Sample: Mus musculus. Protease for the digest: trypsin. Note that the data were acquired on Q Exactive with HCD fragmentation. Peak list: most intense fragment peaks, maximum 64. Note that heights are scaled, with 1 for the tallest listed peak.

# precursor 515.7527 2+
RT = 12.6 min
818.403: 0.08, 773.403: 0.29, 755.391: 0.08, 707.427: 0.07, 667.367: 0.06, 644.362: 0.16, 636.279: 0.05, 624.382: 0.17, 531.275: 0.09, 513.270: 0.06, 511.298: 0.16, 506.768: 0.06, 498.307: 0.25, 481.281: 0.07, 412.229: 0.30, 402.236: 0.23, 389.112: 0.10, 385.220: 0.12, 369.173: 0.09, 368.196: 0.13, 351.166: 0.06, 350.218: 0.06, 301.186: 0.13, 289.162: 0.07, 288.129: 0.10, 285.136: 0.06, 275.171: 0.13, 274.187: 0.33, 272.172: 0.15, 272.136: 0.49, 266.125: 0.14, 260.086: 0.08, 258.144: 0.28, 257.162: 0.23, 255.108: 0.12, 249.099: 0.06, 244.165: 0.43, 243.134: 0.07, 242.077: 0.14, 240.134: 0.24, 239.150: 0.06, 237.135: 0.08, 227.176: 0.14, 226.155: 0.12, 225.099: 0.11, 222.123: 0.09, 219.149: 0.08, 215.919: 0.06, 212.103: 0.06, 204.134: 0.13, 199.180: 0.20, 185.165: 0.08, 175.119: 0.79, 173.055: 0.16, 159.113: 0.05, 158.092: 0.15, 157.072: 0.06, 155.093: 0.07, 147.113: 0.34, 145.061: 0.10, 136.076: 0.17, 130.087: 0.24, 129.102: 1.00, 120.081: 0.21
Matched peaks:
y(1): 147.113
y(2): 275.171
y(3): 412.229
y(4): 511.298
y(5): 624.382
b(2): 173.055
b(3): 260.086
y(1)-H2O: 129.102
y(1)-NH3: 130.087
y(2)-H2O: 257.162
y(2)-NH3: 258.144
b(3)-H2O: 242.077
b(4)-H2O: 389.112
a(2): 145.061
internal LVH: 350.218
Peptide call: DGSM(ox)LVHQK
Confidence: confident
PTMs: oxidation on M4
Formula: C42H71N13O15S
Calculated monoisotopic mass: 1029.4913 Da
Error: -0.5 ppm
Measured neutral mass: 1029.491 Da
Peptide ends: one end was not made by the enzyme